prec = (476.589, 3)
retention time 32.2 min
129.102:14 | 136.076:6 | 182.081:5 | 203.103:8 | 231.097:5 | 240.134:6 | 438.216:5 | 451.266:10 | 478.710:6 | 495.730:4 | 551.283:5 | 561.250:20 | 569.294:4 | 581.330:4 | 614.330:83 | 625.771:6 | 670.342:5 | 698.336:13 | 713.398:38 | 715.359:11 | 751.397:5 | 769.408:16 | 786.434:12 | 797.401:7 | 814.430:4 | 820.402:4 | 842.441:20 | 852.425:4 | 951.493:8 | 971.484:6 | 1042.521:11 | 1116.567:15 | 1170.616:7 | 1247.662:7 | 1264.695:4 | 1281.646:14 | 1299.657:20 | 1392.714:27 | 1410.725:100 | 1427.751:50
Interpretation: KEKAEEVYRLY, confident, 99%
Chemical formula: C65H102N16O20
Calculated monoisotopic mass: 1426.7456 Da
Share of listed intensity explained: 57%
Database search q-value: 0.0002
Protein match: Charged multivesicular body protein 7 (CHMP7, Q8WUX9)
Residues: 157-167
Taxon: Homo sapiens
Fragment assignments: imm. Y = 136.08; y1 = 182.08; b2-18 = 240.13; y3 = 451.27; b5-17 = 569.29; y4 = 614.33; b6-17 = 698.34; y5 = 713.40; b6 = 715.36; a7 = 786.43; b7-17 = 797.40; b7 = 814.43; y6 = 842.44; y7 = 971.48; y8 = 1042.52; b9-17 = 1116.57; y9 = 1170.62; y10-18 = 1281.65; y10 = 1299.66; parent = 1427.75

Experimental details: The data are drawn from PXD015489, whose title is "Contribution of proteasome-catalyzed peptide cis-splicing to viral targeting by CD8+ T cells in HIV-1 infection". The sample material stems from Homo sapiens. The sample: strain: C8166; material: T cell line cells; treatment: uninfected; extract: HLA class I-bound peptides (W6/32 immunoprecipitation). These peptides were analyzed without prior protease digestion. The measurements were made on Orbitrap Fusion Lumos.